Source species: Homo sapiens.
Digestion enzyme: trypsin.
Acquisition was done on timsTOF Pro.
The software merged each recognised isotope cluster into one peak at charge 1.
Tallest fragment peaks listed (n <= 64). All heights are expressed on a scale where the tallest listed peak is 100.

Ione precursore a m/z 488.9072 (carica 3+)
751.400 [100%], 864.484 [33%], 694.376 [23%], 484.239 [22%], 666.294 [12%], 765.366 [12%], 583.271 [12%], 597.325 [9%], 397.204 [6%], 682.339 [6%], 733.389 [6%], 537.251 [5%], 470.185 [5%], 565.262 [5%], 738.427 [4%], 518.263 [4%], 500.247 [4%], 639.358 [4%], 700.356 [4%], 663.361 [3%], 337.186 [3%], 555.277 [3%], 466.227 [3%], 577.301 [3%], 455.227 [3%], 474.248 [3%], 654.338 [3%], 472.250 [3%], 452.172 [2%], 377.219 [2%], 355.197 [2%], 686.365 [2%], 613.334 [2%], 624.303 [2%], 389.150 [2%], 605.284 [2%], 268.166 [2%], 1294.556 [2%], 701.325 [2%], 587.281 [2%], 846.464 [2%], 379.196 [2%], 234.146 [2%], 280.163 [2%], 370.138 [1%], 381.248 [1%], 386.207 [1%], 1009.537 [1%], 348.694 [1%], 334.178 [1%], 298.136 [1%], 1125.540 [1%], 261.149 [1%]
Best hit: EDDKLVVEC(cam)VMK, probability 0.90
PTMs: carbamidomethylation on C9
Intensity explained: 17%
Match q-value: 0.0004
Precursor neutral mass: 1463.700 Da
Stretches of unproven order: E1-V6, V10-K12
Matched peaks:
* 377.219 = y3
* 537.251 = y4
* 666.294 = y5
* 765.366 = y6
* 700.356 = b6
* 470.185 = b4-H2O
* 583.271 = b5-H2O
* 682.339 = b6-H2O